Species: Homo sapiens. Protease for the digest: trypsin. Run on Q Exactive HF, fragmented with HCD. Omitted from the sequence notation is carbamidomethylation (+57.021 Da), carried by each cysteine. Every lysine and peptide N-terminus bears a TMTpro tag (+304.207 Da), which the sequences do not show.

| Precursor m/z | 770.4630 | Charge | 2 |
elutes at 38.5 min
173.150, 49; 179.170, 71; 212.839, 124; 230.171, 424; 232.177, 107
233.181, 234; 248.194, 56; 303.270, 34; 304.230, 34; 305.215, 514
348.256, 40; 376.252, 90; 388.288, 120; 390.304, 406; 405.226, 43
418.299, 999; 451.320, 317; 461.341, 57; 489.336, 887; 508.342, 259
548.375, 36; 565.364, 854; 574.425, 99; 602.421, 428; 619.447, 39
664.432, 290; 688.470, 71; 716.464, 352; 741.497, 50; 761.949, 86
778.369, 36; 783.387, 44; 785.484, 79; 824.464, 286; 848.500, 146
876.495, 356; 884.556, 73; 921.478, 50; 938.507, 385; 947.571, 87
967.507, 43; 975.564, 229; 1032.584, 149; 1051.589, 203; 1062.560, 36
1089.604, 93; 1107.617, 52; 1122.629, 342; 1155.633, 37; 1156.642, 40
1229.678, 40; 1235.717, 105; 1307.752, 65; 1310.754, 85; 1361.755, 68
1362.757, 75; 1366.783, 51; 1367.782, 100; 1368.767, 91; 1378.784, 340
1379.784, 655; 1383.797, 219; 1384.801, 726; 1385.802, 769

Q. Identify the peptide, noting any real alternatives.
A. LALNCVGGK
How sure: almost certain, 99%

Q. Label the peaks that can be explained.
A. 305.215 -> cleaved tag, 390.304 -> a1, 418.299 -> b1, 451.320 -> y1, 461.341 -> a2, 489.336 -> b2, 508.342 -> y2, 565.364 -> y3, 574.425 -> a3, 602.421 -> b3, 664.432 -> y4, 688.470 -> a4, 716.464 -> b4, 761.949 -> parent-17^2, 824.464 -> y5, 848.500 -> a5, 876.495 -> b5, 921.478 -> y6-17, 938.507 -> y6, 947.571 -> a6, 975.564 -> b6, 1032.584 -> b7, 1051.589 -> y7, 1089.604 -> b8, 1122.629 -> y8

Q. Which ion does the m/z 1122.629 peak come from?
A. m/z 1122.629 is identified as y8, representing the last 8 residues (ALNCVGGK), charge 1+.

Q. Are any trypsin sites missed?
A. Zero missed sites.